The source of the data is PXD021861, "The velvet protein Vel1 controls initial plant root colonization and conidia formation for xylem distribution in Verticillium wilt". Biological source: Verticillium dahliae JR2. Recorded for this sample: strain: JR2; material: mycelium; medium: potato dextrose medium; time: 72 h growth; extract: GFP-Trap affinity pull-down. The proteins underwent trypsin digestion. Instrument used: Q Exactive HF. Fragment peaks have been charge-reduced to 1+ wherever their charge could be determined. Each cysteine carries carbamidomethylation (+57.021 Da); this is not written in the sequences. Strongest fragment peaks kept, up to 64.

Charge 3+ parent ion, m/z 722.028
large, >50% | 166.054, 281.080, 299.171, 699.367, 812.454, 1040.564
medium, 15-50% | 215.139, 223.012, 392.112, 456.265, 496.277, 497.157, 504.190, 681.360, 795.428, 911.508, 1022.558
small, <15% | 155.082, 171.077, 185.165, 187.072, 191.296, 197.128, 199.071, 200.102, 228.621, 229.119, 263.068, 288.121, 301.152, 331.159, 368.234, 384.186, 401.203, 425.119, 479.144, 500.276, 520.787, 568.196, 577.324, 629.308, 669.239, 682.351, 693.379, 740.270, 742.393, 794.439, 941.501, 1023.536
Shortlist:
  QAVITGELVEIITGATASEDM(+15.99), almost certain
PTMs: oxidation on M21
Formula: C91H154N22O36S
Monoisotopic mass: 2163.0617 Da
Intensity explained: 83%
Bonds covered: 12 of 20
Source protein: ATP synthase subunit gamma (BJF96_g4716, A0A2J8DV25)
Position in protein: 281-301
Taxon: Verticillium dahliae
Peak assignments:
- y1, 166.054
- y2, 281.080
- y4, 497.157
- y5, 568.196
- y6, 669.239
- y7, 740.270
- b2, 200.102
- b3, 299.171
- b7, 699.367
- b8, 812.454
- b9, 911.508
- b10, 1040.564
- y2-H2O, 263.068
- y3-H2O, 392.112
- y4-H2O, 479.144
- y5-CH4SO, 504.190
- b5-NH3, 496.277
- b7-H2O, 681.360
- b7-NH3, 682.351
- b8-H2O, 794.439
- b8-NH3, 795.428
- b10-H2O, 1022.558
- b10-NH3, 1023.536
- int(GE), 187.072
- int(IT-H2O), 197.128
- int(IT), 215.139
- int(VE), 229.119
- int(TGE), 288.121
- int(GATA), 301.152
- int(TGAT), 331.159
- int(ITGE), 401.203